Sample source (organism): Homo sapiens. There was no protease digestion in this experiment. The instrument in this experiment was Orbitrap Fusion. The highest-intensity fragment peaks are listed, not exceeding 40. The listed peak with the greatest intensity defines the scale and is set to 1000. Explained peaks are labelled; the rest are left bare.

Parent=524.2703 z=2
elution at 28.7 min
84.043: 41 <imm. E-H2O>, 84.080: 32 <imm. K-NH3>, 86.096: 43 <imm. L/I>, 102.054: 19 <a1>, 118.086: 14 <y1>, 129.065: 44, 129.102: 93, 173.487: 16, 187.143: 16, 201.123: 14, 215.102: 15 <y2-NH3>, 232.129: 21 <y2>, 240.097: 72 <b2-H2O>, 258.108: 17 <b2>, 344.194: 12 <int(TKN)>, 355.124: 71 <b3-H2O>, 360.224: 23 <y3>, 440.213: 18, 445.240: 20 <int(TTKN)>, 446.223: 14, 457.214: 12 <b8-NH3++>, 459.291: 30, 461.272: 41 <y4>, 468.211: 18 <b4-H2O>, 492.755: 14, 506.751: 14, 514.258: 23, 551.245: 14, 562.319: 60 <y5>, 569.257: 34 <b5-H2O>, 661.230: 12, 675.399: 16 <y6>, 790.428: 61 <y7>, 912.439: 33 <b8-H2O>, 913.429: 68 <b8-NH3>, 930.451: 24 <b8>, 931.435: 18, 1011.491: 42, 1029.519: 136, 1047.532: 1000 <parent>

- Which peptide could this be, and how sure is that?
  * EQDLTTKNV: almost certain, 99%

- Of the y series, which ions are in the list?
  y1, y2, y3, y4, y5, y6 and y7.

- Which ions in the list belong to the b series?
  b2 and b8.